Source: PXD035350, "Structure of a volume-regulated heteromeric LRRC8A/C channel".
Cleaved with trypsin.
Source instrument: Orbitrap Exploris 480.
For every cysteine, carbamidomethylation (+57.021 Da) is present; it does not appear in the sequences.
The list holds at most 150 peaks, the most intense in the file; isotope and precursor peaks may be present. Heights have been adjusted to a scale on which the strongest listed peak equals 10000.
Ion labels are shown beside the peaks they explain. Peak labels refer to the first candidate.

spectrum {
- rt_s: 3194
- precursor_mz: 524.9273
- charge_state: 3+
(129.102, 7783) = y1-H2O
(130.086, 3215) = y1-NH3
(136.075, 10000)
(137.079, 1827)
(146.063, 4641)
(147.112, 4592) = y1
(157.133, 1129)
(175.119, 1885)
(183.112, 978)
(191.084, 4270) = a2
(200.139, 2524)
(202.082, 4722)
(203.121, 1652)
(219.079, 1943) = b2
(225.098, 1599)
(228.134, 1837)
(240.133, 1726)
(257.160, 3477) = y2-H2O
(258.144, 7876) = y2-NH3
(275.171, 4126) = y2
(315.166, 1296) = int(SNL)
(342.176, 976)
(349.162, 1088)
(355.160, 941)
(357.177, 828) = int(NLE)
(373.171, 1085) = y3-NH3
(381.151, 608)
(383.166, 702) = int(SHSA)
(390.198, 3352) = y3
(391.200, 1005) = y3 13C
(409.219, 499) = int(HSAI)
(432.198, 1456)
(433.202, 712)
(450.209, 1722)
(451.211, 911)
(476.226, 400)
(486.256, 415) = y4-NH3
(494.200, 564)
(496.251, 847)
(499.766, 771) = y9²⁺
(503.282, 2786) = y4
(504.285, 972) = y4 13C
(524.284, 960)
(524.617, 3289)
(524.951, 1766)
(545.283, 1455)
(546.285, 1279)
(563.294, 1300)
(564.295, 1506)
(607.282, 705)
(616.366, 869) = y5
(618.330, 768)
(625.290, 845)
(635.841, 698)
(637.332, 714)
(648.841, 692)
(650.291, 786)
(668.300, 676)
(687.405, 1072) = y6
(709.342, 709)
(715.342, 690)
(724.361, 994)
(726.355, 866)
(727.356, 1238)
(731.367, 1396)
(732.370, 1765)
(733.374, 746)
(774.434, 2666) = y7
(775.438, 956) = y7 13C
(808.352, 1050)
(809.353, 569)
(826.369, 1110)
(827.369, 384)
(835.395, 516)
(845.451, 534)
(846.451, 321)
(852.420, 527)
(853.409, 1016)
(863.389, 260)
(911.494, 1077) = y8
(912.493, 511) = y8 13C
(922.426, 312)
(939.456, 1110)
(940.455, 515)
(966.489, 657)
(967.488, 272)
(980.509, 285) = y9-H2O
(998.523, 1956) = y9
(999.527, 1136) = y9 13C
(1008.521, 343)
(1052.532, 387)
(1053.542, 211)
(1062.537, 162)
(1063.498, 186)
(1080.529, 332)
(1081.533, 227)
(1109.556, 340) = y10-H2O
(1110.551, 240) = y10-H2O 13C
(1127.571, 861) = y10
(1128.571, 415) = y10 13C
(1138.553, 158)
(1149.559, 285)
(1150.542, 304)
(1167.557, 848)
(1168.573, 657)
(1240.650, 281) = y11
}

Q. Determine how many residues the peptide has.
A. 14 amino acid residues.

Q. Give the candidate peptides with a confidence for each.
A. MSNLESHSAILDQK (very strong, 99%)

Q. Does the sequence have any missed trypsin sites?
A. Count: 0.

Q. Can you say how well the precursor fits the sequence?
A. -0.8 ppm, based on a calculated m/z of 524.9277.

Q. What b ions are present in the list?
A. b2.